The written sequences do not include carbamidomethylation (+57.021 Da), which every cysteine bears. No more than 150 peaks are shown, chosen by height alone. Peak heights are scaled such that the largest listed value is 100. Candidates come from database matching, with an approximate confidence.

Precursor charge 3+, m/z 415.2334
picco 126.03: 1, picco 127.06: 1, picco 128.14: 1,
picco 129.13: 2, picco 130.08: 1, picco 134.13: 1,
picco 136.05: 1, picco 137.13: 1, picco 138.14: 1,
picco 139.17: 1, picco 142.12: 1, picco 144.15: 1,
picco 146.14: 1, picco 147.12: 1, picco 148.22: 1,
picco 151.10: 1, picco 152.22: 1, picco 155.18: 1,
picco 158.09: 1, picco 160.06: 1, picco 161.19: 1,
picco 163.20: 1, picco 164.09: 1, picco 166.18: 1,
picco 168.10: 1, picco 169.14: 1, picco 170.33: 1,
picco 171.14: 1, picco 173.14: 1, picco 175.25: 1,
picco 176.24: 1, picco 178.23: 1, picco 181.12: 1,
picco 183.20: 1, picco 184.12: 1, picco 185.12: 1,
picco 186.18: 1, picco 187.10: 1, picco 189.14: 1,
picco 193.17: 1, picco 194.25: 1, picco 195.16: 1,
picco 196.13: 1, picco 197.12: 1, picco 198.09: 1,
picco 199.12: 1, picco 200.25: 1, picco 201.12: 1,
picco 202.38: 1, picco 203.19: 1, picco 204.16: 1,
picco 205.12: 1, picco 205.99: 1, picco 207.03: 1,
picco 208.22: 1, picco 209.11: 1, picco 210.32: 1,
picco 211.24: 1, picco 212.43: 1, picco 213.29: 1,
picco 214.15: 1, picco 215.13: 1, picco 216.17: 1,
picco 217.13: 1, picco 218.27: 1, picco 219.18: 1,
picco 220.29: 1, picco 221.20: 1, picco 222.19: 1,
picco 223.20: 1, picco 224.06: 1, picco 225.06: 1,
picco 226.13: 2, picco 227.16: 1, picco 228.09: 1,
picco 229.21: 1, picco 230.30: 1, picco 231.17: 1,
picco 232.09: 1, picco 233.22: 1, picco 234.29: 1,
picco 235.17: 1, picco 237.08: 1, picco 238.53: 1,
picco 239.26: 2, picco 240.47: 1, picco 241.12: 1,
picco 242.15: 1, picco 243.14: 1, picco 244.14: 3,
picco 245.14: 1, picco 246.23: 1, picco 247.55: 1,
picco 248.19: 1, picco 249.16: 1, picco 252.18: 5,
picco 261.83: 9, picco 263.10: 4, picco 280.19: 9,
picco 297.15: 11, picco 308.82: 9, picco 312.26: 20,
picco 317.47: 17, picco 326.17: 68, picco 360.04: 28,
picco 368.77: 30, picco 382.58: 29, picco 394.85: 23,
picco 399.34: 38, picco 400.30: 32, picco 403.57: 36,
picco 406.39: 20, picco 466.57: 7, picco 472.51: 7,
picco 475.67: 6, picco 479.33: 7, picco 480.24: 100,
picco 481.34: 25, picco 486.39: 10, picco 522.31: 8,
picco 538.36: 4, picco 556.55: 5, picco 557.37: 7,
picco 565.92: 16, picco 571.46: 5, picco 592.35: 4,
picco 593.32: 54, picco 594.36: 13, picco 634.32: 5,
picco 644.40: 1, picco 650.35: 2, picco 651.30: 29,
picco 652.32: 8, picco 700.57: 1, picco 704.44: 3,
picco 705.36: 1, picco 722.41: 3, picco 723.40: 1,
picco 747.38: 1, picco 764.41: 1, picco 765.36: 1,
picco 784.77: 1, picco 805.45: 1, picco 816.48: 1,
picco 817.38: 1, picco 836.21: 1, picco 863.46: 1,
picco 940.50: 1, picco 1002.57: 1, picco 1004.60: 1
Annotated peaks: y4 = 480.24; y5 = 593.32; y5^2+ = 297.15; y6 = 722.41; y9^2+ = 565.92; b2 = 280.19; b4 = 522.31; b4^2+ = 261.83; b5 = 651.30; b5^2+ = 326.17; b6^2+ = 382.58; y6-18 = 704.44; b2-17 = 263.10; b5-17 = 634.32; b5-18^2+ or b5-17^2+ = 317.47; y4 iso1 = 481.34; y5 iso1 = 594.36; b5 iso1 = 652.32; y6-18 iso1 = 705.36; y6 iso1 = 723.40
ID: IR(+10.01)QNEINNPK(+8.01)
Est. probability: 0.99
Modifications: a heavy SILAC label on R2 and a heavy SILAC label on K10; Share of listed intensity explained: 53%; Backbone bonds with an ion: 5 of 9; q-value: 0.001; Organism: Homo sapiens; Neutral mass: 1242.678 Da; Residues whose order the peaks leave open: Q3-N4, N7-K10

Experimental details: The biological material was derived from Homo sapiens. The sample: strain: 293T; material: cell lysate; extract: streptavidin affinity purification. Enzymatic digestion was performed using trypsin. Measurements were performed with LTQ Orbitrap Velos as the instrument. The fragment scans are low resolution (about ±0.5 m/z).